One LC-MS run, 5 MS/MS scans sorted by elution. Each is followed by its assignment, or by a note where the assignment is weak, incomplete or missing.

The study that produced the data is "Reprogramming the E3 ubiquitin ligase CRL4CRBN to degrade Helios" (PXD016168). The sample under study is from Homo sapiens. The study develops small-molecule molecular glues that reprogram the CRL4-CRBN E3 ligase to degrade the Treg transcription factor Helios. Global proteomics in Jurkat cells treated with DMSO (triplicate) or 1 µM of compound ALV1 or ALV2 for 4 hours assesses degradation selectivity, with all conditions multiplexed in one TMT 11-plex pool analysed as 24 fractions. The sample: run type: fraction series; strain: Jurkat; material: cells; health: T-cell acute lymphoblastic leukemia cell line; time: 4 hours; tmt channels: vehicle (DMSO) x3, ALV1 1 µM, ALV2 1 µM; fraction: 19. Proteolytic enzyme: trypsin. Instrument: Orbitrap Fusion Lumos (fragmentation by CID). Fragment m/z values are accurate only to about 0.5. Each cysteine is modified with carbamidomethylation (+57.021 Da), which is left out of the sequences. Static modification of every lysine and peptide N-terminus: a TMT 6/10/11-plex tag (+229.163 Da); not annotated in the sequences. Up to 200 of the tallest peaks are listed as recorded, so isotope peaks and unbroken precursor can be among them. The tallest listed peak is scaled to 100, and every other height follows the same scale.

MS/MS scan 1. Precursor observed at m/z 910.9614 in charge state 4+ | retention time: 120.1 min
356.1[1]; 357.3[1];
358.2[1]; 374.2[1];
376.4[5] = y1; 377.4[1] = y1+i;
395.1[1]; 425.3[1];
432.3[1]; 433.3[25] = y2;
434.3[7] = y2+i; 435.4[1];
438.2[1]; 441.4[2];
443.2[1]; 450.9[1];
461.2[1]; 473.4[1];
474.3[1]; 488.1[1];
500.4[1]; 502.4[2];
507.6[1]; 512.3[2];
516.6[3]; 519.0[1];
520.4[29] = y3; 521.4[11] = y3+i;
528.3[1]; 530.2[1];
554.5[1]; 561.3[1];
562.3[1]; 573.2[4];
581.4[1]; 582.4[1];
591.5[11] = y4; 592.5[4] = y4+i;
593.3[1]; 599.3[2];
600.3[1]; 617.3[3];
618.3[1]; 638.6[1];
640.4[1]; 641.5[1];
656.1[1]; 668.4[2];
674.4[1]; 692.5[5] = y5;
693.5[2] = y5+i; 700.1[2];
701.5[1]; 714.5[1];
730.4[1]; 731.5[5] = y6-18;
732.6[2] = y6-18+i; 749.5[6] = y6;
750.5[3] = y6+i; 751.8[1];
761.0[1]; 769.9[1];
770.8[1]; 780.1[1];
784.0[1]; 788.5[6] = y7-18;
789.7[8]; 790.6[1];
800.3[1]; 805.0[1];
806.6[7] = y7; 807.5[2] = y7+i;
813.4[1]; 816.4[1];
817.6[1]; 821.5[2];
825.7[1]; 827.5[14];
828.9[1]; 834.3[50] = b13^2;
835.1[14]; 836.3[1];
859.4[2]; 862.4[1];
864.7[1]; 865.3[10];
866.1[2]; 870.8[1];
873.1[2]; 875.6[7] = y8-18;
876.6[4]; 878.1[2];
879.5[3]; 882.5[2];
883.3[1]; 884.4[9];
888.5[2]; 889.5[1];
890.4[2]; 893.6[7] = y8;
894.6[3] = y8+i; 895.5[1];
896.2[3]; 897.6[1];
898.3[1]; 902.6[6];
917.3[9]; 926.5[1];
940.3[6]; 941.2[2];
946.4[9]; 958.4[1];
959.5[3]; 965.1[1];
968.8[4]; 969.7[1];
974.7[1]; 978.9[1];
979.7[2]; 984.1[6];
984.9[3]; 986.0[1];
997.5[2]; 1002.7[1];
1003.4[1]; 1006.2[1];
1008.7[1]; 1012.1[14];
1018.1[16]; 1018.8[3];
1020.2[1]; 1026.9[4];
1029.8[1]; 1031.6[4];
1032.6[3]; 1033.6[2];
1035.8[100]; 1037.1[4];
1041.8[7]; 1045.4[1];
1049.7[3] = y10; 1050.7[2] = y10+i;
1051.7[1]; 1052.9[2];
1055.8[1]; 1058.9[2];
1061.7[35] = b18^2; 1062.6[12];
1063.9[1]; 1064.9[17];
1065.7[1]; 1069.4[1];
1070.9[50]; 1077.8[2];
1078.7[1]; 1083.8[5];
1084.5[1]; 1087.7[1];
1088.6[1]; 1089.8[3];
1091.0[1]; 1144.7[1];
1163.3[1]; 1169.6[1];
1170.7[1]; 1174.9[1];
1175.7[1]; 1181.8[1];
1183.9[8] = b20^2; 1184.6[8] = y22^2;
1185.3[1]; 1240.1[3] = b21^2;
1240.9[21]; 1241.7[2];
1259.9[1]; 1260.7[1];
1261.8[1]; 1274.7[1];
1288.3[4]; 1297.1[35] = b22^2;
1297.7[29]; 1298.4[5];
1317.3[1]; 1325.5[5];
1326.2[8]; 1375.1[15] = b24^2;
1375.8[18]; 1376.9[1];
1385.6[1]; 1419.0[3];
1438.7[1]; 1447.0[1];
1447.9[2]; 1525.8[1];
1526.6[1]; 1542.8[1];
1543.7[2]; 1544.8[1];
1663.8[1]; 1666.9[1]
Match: AGDSEQTLQNHQQPN(deam)GGEPFLIGVSGGTASGK
Probability: 0.75
Next best: AGDSEQTLQNHQQ(deam)PNGGEPFLIGVSGGTASGK [0.05]
The fragments leave the site open.

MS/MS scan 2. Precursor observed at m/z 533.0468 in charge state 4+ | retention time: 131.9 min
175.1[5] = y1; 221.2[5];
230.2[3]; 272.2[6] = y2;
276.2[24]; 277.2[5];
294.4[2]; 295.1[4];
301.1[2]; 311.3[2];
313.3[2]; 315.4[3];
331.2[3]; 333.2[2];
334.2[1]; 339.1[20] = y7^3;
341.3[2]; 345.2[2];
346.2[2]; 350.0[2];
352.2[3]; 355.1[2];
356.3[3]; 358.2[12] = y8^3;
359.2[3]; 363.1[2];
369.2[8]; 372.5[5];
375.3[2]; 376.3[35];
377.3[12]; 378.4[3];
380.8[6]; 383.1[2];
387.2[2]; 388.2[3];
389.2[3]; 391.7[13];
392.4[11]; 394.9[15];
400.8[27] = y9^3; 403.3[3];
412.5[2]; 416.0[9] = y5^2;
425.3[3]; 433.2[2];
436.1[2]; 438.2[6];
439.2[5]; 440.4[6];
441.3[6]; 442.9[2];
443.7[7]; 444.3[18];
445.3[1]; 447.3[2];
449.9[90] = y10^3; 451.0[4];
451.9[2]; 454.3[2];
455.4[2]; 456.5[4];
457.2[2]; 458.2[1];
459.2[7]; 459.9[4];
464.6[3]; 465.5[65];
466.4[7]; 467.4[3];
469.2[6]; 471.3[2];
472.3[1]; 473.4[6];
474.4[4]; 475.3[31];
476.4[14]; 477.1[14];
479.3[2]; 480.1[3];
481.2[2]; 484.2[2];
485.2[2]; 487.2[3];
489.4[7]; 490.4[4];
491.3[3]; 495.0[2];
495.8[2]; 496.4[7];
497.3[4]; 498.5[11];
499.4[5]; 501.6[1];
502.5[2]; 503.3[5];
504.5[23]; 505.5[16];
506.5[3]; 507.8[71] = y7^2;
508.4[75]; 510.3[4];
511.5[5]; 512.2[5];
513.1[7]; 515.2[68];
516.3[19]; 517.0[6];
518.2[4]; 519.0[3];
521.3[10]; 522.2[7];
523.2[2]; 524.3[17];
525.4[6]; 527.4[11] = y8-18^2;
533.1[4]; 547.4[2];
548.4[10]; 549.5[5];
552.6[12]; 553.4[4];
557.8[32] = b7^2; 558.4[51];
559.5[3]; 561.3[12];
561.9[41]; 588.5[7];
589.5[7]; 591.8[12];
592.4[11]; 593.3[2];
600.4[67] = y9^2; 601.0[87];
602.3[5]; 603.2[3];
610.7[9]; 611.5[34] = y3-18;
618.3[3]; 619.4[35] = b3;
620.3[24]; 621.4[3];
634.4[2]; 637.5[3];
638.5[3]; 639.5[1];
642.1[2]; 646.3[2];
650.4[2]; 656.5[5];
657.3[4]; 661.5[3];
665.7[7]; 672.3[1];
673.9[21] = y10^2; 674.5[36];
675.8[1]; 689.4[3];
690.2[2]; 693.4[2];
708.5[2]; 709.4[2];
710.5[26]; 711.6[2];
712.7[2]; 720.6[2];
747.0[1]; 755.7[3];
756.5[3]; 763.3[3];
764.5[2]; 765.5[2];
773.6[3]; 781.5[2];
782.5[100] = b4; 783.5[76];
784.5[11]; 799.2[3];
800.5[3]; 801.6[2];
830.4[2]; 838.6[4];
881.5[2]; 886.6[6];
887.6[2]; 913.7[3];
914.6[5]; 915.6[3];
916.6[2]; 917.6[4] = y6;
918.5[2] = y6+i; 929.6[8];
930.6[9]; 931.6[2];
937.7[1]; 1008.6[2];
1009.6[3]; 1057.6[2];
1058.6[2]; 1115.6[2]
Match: FELYFQGPSSNKPR at M+1
Probability: 0.99

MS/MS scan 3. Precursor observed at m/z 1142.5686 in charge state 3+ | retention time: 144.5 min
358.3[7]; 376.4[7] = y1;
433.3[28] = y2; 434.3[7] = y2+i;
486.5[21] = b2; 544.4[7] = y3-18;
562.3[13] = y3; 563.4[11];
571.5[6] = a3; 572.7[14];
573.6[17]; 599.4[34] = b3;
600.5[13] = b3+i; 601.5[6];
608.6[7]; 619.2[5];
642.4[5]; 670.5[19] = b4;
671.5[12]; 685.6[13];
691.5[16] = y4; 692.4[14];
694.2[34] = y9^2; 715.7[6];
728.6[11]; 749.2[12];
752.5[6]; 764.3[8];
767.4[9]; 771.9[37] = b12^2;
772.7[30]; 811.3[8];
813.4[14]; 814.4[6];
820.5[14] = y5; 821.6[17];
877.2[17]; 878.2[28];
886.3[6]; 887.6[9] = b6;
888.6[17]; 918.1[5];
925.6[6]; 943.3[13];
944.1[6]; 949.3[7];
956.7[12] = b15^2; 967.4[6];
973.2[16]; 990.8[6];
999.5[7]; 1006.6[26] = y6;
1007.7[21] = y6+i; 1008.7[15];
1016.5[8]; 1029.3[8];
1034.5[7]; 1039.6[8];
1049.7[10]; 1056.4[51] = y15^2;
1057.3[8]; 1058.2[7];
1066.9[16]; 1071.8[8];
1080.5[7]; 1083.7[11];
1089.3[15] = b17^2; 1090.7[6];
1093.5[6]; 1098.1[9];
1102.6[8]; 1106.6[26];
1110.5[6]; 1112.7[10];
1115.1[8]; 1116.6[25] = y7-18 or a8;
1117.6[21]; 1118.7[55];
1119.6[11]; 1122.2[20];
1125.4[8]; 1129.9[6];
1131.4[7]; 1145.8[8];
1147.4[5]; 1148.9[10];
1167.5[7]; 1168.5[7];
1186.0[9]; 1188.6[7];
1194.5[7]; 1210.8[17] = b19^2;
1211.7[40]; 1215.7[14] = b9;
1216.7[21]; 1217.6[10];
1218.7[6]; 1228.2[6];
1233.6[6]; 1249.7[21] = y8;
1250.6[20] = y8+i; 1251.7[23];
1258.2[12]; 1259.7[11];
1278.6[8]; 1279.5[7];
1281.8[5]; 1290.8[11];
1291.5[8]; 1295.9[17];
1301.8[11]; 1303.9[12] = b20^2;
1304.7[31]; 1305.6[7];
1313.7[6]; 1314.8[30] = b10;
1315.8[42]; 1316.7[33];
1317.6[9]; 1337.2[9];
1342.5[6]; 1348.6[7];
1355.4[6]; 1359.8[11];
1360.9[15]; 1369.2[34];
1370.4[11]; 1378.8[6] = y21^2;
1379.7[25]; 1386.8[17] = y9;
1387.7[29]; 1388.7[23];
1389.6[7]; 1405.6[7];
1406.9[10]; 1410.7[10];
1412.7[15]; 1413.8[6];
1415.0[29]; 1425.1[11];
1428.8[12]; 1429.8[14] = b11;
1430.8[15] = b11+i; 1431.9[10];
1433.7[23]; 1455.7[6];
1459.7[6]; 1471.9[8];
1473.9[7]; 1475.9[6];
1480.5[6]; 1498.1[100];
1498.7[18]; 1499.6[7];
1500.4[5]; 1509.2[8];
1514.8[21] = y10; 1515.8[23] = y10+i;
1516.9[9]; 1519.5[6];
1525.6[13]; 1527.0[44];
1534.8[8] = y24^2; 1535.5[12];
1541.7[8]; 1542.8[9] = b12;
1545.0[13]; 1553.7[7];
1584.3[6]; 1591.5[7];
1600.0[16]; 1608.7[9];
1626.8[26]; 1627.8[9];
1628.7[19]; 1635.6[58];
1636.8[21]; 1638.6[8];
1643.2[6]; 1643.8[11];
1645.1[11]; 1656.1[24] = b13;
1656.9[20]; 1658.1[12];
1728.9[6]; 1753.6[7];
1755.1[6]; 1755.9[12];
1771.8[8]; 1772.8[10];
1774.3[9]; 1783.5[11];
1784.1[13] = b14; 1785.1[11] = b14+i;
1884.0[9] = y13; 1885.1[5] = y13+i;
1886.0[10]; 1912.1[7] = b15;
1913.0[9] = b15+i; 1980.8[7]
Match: QQLAGCQEAVN(deam)LLQQQHDQWEEEGK
Probability: 0.30
Next best: QQ(deam)LAGCQEAVNLLQQQHDQWEEEGK [0.15]; QQLAGCQEAVNLLQQQHDQ(deam)WEEEGK [0.15]; QQLAGCQEAVNLLQQ(deam)QHDQWEEEGK [0.10]
The fragments leave the site open.

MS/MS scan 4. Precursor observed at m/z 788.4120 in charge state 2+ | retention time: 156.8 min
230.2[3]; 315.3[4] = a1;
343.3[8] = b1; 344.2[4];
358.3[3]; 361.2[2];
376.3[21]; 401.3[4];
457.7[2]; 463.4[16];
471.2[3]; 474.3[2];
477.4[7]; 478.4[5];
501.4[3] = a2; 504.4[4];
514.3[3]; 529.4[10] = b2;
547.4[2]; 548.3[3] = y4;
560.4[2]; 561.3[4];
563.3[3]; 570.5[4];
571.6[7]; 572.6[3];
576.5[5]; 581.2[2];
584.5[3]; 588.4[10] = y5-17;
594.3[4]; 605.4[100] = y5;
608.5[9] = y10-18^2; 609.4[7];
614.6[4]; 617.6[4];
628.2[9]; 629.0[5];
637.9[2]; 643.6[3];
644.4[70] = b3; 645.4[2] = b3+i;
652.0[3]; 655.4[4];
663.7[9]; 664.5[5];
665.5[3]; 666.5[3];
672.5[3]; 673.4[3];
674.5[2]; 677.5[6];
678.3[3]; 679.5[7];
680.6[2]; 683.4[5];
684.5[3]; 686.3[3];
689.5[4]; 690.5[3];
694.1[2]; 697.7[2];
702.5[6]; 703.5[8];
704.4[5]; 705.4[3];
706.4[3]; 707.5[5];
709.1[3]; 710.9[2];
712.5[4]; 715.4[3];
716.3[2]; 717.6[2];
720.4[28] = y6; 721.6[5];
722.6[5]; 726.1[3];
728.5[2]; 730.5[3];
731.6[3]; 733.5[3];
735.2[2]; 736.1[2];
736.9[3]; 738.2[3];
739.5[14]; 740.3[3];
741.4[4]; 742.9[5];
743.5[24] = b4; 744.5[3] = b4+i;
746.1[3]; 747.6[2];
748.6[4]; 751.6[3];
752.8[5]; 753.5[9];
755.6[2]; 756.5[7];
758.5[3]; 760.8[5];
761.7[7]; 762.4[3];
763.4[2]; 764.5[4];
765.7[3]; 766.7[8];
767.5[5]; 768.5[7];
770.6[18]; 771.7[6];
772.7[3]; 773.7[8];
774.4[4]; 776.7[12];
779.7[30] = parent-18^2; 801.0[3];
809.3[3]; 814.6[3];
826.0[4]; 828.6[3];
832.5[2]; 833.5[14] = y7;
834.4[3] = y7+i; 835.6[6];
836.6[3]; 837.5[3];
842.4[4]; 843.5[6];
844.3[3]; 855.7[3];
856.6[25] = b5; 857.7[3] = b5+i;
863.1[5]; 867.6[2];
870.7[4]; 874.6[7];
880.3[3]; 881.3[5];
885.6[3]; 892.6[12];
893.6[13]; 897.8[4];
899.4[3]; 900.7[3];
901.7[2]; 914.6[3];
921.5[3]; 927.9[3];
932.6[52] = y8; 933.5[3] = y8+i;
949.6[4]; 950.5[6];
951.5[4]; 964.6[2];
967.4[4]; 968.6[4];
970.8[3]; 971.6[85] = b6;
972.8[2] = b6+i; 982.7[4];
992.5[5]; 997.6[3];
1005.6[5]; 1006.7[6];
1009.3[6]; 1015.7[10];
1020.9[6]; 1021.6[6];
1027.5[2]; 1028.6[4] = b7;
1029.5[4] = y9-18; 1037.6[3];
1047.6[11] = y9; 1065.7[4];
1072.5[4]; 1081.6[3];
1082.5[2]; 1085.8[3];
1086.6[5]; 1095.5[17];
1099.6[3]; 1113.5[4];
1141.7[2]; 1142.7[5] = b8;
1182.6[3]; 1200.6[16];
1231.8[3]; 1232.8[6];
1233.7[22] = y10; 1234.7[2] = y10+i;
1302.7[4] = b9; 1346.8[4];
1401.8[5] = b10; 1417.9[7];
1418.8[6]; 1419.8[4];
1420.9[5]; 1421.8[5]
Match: LWDVLN(deam)GNCVR
Probability: 0.99

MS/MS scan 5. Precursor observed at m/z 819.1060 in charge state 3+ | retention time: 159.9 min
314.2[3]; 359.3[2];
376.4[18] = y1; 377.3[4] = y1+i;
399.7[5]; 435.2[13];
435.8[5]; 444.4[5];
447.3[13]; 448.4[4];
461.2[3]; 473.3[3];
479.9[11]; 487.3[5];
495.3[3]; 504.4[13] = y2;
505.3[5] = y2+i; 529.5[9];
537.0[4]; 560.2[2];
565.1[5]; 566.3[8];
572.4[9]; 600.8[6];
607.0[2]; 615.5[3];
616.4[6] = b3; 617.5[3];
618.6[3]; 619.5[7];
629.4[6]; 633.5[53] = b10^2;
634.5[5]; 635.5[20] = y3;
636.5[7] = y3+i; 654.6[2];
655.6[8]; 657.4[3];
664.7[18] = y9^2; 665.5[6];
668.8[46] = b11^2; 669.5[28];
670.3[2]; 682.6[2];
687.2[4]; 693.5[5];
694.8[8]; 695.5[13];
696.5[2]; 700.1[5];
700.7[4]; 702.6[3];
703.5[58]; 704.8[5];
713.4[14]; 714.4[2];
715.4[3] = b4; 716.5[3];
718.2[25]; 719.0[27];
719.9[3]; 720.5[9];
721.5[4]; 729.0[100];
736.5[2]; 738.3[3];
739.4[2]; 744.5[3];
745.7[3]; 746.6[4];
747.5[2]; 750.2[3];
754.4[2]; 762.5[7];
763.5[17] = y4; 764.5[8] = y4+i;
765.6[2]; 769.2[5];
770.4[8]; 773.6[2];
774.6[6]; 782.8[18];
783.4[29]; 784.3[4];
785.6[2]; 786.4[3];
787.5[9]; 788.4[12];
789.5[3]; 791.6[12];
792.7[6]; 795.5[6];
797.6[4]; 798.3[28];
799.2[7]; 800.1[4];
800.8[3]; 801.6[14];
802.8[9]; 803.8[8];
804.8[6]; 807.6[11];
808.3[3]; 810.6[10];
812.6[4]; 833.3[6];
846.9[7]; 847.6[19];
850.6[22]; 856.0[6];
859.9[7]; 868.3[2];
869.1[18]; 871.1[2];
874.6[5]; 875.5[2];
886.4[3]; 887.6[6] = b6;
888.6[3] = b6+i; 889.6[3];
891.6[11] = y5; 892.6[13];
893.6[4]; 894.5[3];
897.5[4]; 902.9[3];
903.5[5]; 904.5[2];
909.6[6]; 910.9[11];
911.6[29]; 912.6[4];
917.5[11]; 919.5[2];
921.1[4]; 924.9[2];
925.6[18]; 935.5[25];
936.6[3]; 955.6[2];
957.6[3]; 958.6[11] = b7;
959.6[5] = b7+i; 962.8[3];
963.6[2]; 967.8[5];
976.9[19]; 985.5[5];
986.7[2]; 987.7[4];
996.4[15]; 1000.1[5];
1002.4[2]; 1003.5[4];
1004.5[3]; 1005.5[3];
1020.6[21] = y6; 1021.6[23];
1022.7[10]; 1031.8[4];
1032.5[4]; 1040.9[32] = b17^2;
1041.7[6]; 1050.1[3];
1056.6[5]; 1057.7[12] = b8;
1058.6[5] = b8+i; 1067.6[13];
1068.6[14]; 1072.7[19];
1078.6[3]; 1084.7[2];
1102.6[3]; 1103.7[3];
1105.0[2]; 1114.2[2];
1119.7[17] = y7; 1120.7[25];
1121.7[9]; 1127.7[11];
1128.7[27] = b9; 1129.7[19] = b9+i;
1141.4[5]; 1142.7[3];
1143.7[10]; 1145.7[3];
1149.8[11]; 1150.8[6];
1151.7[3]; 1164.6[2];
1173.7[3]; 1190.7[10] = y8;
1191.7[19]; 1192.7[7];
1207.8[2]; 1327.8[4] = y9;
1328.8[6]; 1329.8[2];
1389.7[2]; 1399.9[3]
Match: QEQ(deam)VTAAVAHAVEQQMQK
Probability: 0.50
Next best: Q(deam)EQVTAAVAHAVEQQMQK [0.45]
The fragments leave the site open.